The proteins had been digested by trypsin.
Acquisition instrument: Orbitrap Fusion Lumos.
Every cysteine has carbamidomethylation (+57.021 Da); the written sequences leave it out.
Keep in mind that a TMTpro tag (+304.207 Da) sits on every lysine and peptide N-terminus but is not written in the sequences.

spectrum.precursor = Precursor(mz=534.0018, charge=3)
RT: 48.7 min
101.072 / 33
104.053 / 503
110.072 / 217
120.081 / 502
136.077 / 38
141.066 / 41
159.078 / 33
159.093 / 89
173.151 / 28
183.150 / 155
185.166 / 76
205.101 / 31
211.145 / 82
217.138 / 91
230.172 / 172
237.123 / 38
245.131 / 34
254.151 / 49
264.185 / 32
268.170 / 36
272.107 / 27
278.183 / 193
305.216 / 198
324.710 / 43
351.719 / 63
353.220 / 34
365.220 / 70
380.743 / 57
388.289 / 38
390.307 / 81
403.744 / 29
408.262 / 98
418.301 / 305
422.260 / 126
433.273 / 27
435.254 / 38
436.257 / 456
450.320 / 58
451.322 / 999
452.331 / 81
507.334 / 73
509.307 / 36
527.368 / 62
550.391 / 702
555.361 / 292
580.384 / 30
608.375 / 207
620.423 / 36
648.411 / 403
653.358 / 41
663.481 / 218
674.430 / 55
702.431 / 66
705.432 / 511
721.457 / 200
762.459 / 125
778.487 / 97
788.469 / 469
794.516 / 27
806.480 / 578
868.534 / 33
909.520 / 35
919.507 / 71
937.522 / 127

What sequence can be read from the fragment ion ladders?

Neutral precursor mass: 1598.984 Da, from m/z 534.0018 at charge 3+.

y ions read from the C-terminal end; the starting point is water plus a proton (19.018):
y1 451.322: +432.304 = K(+304.21)
y2 550.391: +99.069 = V
y3 663.481: +113.090 = L/I
y4 794.516: +131.035 = M
Subtract the last y ion from the whole peptide (MH+): 805.47 = a gap that this step does not resolve

Stepping through the b ions from the N-terminus, beginning from a proton (1.007):
b1 436.257: +435.250 = M with the terminal +304.21
b3 648.411: +212.154 = tentatively L/I + V, order unknown
b4 705.432: +57.021 = G
b5 806.480: +101.048 = T
b6 937.522: +131.042 = M
Going from the last b ion to the whole peptide (MH+ minus water): 644.46 = a gap that this step does not resolve

So far the sequence reads M<212.154>GTMLVK, with masses in place of the unread parts. L stands for leucine or isoleucine, which have the same mass.

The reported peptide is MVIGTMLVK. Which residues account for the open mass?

Gap 212.154 -> VI (212.152)
Peptide mass: 1598.975 Da (calculated).

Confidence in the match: 0.99
Assigned peaks: 104.053 [imm. M], 141.066 [int GT-H2O], 159.078 [int GT], 217.138 [int ML-CO], 245.131 [int ML], 305.216 [tag ion], 408.262 [a(1)], 436.257 [b(1)], 451.322 [y(1)], 507.334 [a(2)], 550.391 [y(2)], 648.411 [b(3)], 663.481 [y(3)], 705.432 [b(4)], 778.487 [a(5)], 788.469 [b(5)-H2O], 794.516 [y(4)], 806.480 [b(5)], 919.507 [b(6)-H2O], 937.522 [b(6)]